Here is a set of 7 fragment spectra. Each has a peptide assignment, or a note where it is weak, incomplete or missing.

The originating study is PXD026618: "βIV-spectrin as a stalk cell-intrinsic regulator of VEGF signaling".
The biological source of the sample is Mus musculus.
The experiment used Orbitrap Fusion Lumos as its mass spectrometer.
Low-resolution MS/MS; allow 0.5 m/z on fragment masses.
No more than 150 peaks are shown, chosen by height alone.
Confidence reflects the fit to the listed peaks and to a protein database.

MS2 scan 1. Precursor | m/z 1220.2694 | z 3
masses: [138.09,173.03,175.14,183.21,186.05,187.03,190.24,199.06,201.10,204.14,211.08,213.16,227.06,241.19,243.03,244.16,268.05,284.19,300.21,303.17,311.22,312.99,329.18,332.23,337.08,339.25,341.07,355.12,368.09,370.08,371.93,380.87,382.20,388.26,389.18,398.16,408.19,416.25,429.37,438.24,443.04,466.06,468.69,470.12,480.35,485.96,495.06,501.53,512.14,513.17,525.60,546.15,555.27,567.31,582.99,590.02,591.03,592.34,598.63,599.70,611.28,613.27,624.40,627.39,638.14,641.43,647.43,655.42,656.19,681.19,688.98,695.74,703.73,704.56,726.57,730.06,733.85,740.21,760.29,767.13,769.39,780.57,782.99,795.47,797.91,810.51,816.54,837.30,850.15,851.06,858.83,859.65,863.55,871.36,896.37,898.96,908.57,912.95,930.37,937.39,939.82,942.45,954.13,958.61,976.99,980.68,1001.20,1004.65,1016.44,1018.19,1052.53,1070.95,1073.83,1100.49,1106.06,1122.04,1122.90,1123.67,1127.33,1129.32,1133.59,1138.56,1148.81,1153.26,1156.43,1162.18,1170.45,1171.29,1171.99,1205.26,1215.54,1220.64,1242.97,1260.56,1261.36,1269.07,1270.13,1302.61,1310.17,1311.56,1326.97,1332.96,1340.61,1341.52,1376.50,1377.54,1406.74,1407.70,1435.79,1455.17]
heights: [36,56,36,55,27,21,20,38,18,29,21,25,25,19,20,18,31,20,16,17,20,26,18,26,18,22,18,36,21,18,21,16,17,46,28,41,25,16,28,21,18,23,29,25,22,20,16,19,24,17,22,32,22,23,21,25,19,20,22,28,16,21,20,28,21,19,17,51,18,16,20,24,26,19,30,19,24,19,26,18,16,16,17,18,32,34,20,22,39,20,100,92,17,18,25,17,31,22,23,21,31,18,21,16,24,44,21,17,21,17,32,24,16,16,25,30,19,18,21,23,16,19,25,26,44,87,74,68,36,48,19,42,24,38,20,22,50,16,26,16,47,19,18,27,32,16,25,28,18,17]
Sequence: unknown

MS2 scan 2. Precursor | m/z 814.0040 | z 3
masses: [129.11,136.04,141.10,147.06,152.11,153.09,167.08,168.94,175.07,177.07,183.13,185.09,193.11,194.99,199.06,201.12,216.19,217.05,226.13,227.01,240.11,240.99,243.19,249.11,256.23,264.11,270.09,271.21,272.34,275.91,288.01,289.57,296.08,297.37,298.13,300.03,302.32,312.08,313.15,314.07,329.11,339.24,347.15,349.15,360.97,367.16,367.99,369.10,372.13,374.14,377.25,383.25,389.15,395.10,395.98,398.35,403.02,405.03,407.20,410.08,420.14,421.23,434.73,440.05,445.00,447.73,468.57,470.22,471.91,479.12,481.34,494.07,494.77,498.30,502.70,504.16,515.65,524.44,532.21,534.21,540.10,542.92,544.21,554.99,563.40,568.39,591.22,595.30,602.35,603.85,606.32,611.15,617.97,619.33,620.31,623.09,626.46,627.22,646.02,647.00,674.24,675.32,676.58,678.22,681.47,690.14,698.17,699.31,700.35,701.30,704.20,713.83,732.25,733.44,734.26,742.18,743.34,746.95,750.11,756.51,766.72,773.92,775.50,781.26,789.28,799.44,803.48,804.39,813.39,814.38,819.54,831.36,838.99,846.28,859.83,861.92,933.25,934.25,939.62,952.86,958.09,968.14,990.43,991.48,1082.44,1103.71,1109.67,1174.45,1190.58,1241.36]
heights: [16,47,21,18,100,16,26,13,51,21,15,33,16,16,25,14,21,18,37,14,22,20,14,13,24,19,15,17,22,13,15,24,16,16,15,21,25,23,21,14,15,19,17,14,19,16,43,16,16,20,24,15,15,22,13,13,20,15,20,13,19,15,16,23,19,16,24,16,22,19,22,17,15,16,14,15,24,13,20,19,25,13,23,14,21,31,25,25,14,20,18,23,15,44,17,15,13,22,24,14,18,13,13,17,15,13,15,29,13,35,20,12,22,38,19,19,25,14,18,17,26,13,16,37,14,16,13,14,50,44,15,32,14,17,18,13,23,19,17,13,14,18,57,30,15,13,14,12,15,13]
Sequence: S(ph)AEPS(ph)PTVM(ox)SSSLGSNLSELDR
Confidence in the match: 0.75
Other possibilities: S(ph)AEPSPT(ph)VM(ox)SSSLGSNLSELDR [0.05]
Interpreted peaks under the best match: 175.07: y1 | 270.09: b3-H3PO4 | 367.99: b3 | 532.21: y4 | 619.33: y5 | 732.25: y6 or b7-H3PO4 | 756.51: y14^2 | 781.26: p-H3PO4^3 | 831.36: b8-H3PO4 | 990.43: y9 | 991.48: y9+i | 1190.58: y11

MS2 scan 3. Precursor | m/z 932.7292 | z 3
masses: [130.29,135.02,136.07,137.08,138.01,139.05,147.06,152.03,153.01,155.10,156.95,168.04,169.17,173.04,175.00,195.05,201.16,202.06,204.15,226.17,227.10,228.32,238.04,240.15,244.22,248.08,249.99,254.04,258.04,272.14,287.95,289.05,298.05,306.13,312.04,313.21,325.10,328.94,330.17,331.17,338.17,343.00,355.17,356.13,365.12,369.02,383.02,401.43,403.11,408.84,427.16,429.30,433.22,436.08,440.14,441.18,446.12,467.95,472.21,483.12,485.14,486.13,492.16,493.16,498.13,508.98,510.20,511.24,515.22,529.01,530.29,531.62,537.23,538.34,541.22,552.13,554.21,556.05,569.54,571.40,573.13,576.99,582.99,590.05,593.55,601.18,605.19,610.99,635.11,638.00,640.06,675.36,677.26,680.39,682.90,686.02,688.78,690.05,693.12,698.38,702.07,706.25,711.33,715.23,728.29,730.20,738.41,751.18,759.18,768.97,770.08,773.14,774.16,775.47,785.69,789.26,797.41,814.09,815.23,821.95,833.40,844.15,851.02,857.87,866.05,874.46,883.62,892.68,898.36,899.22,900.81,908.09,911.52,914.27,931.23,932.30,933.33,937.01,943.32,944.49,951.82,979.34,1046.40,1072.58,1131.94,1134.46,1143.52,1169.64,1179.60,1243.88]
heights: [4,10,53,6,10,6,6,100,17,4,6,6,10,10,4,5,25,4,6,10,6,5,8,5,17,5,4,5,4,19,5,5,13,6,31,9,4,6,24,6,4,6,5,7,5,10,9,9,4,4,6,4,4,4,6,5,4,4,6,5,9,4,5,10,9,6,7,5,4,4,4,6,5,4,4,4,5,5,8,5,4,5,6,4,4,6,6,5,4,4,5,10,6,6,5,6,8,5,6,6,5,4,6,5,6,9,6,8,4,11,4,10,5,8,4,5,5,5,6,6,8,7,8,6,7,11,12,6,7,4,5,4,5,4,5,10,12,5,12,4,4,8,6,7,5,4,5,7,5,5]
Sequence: EAAEAEPAEPSSPAAEAEGASASSTSS(ph)PK
Confidence in the match: 0.30
Other possibilities: EAAEAEPAEPSSPAAEAEGASASSTS(ph)SPK [0.20]; EAAEAEPAEPSSPAAEAEGASASS(ph)TSSPK [0.15]; EAAEAEPAEPSS(ph)PAAEAEGASASSTSSPK [0.15]
Interpreted peaks under the best match: 147.06: y1 | 173.04: a2 | 201.16: b2 | 226.17: y2-H2O | 244.22: y2 | 272.14: b3 | 383.02: b4-H2O | 472.21: b5 | 498.13: y4 | 601.18: b6 | 675.36: y7-H3PO4 | 698.38: b7 | 730.20: y15^2 | 773.14: y7 | 774.16: y7+i | 833.40: y9-H3PO4 | 898.36: b9 | 899.22: b9+i

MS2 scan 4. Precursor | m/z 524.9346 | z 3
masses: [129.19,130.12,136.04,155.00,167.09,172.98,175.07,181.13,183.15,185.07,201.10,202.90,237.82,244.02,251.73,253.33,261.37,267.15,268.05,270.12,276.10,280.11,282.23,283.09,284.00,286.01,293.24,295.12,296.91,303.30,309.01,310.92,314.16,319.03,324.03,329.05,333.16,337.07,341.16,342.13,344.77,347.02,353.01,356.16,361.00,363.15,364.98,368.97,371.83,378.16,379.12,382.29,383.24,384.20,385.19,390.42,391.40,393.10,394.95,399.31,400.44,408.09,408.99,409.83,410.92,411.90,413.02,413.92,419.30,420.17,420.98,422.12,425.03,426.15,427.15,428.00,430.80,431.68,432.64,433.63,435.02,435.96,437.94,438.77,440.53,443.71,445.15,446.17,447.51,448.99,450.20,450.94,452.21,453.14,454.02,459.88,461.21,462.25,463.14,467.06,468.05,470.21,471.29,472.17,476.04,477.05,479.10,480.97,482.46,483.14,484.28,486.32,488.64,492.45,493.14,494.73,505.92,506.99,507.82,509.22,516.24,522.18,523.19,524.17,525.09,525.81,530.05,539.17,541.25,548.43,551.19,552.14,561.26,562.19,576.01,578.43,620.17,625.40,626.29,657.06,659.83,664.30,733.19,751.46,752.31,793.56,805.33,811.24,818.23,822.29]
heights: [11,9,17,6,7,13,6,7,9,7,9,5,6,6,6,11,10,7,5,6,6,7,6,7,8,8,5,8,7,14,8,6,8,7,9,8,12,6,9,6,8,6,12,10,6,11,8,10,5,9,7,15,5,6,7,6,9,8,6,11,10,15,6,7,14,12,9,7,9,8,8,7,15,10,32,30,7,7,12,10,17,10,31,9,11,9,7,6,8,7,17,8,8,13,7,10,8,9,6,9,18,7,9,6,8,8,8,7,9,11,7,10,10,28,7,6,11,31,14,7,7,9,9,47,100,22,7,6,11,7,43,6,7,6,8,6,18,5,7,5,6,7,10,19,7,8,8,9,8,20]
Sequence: RS(ph)NLSLASLTFQR
Confidence in the match: 0.50
Other possibilities: RSNLS(ph)LASLTFQR [0.50]
Interpreted peaks under the best match: 175.07: y1 | 303.30: y2 | 324.03: b2 | 437.94: b3 | 438.77: b3+i | 450.20: y3 | 468.05: y8^2 | 492.45: p-H3PO4^3 | 551.19: y4 or b4 | 664.30: y5 | 751.46: y6 | 752.31: y6+i | 822.29: b7 or y7

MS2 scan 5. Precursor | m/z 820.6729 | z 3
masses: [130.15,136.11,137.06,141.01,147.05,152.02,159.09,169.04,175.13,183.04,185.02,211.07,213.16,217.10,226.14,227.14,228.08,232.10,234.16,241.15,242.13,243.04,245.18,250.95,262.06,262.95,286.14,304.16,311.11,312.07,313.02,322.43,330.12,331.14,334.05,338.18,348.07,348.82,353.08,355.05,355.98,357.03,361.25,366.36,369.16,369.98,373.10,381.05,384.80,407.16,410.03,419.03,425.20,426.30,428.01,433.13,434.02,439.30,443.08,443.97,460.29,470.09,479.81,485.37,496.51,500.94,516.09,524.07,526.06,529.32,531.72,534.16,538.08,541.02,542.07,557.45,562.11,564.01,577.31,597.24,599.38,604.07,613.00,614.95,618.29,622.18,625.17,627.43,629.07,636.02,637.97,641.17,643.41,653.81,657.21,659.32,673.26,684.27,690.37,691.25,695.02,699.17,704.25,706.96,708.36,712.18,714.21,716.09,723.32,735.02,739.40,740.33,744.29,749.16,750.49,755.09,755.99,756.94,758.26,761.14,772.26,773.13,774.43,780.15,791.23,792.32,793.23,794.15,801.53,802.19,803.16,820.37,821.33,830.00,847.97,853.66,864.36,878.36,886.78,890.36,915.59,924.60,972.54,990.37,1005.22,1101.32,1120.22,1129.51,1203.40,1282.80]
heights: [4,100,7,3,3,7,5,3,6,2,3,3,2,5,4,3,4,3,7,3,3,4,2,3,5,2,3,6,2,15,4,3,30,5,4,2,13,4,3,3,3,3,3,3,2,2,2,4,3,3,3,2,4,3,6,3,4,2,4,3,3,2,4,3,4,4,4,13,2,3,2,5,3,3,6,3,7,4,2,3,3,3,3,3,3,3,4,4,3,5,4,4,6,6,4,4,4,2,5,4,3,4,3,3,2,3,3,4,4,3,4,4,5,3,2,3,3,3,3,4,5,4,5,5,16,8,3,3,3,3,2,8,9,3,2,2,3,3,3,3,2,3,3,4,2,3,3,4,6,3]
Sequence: LNQSGASVGTDEES(ph)DVTQEEER
Confidence in the match: 0.85
Other possibilities: LNQSGAS(ph)VGTDEESDVTQEEER [0.05]; LNQSGASVGT(ph)DEESDVTQEEER [0.05]
Interpreted peaks under the best match: 175.13: y1 | 228.08: b2 | 304.16: y2 | 433.13: y3 | 690.37: y5 | 791.23: y6 | 792.32: y6+i | 890.36: y7

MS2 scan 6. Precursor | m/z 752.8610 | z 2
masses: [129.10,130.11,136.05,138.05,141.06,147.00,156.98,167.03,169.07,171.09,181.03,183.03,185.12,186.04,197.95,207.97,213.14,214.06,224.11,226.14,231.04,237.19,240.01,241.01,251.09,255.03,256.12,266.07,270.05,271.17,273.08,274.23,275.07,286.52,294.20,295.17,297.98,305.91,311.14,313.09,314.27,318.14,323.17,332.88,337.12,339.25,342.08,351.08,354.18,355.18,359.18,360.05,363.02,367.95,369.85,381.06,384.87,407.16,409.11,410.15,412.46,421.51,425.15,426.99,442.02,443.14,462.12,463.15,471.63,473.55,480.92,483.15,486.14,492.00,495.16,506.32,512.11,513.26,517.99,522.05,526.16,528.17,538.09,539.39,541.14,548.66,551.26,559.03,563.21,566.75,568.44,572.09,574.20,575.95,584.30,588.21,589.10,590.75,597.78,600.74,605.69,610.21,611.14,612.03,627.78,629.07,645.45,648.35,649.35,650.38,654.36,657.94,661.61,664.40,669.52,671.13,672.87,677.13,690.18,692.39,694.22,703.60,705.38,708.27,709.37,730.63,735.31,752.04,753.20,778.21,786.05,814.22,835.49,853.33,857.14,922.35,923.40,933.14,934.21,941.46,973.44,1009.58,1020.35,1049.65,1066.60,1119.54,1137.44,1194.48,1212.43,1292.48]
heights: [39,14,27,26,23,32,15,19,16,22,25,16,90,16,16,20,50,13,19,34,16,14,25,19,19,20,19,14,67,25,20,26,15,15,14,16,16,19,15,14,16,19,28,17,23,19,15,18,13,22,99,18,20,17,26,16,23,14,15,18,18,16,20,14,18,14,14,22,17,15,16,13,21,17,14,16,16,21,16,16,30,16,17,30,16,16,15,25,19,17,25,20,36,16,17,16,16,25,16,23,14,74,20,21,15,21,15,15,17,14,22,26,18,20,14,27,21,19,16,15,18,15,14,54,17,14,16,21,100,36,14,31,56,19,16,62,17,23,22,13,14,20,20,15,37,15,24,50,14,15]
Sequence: VLGAGSSGPAPAT(ph)PSR
Confidence in the match: 0.99
Other possibilities: nothing close
Interpreted peaks: 185.12: a2 | 213.14: b2 | 270.05: b3 | 323.17: b4-H2O | 359.18: y3 | 360.05: y3+i | 513.26: y5-H3PO4 | 572.09: b7 | 610.21: y6-H3PO4 | 708.27: y6 | 709.37: y6+i | 778.21: y8-H3PO4 | 835.49: y9-H3PO4 | 922.35: y10-H3PO4 | 923.40: y10-H3PO4+i | 1009.58: y11-H3PO4 | 1020.35: y10 | 1066.60: y12-H3PO4 | 1194.48: y14-H3PO4 | 1292.48: y14

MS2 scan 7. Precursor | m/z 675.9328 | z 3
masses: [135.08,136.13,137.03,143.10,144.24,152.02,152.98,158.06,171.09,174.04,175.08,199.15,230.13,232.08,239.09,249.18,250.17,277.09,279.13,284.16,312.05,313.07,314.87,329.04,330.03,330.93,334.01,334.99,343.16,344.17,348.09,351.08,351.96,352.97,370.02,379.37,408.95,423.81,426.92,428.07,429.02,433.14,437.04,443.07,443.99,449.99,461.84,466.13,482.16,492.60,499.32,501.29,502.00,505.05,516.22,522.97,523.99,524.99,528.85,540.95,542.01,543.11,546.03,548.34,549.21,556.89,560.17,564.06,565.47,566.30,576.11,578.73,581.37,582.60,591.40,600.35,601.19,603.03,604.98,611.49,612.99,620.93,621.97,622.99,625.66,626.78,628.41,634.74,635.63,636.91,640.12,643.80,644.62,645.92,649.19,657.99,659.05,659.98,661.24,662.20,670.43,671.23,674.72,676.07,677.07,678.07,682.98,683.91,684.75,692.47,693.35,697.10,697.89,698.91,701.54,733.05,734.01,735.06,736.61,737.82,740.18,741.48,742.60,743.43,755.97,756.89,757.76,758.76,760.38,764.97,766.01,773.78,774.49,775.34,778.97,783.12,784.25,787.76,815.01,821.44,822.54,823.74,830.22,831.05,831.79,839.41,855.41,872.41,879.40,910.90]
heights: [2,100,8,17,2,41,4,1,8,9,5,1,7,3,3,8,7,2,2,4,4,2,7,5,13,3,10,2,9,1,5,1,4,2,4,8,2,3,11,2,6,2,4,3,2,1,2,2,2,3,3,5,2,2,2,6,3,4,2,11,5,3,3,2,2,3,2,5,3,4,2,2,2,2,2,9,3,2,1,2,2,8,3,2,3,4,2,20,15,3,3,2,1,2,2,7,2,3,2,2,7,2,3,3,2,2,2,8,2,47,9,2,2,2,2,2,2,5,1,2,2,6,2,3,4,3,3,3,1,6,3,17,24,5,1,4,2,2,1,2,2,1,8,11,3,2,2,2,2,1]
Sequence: GLLYDS(ph)S(ph)EEDEERPAR
Confidence in the match: 0.80
Other possibilities: GLLY(ph)DSS(ph)EEDEERPAR [0.15]
Interpreted peaks under the best match: 136.13: imm Y | 143.10: a2 | 171.09: b2 | 284.16: b3 | 343.16: y3 | 379.37: y6^2 | 499.32: y4 | 600.35: y10-H3PO4^2